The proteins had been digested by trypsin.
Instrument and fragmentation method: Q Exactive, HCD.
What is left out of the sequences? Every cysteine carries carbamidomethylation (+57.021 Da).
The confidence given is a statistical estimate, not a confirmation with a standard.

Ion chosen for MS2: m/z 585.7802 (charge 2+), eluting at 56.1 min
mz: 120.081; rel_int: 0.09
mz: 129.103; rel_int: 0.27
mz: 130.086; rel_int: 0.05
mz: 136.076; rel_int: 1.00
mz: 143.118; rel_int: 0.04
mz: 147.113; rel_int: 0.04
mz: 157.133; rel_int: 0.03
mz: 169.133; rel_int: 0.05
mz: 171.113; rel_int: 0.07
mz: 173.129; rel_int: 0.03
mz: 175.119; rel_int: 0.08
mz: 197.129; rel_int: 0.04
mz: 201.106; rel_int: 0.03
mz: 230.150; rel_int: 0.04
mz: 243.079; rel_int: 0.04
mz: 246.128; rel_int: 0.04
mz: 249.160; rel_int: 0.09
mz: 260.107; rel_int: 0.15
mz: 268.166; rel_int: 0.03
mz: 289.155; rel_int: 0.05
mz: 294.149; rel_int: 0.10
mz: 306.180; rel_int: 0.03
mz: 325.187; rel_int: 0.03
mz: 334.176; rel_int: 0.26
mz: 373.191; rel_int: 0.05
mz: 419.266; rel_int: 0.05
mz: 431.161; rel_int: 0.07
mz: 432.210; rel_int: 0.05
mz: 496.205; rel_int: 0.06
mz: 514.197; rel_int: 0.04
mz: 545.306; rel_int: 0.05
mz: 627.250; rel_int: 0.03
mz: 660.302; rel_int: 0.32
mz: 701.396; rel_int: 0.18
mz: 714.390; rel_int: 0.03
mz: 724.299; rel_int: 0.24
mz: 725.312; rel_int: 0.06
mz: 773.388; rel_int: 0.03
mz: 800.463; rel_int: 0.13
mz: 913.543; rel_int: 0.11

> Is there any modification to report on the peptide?
Yes, this peptide has oxidation on M9.

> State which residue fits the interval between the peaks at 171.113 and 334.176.
The gap amounts to 163.063; the matching residue is tyrosine (Y) at residue mass 163.063.

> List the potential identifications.
LGYIPMSDM[+15.9949]K, very strong, 99%

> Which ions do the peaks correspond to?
[(129.103, "y1-H2O"), (130.086, "y1-NH3"), (136.076, "Y immonium"), (143.118, "a2"), (147.113, "y1"), (171.113, "b2"), (230.150, "y2-CH4SO"), (294.149, "y2"), (306.180, "a3"), (334.176, "b3"), (431.161, "internal-PMSD"), (432.210, "y4-CH4SO"), (496.205, "y4"), (627.250, "y5"), (660.302, "y6-CH4SO"), (724.299, "y6"), (773.388, "y7-CH4SO")]

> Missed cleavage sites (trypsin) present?
None present.

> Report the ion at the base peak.
At m/z 136.076: Y immonium, corresponding to the immonium ion of tyrosine.

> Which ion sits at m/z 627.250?
m/z 627.250, ion y5, the last 5 residues (MSDMK), charge 1+.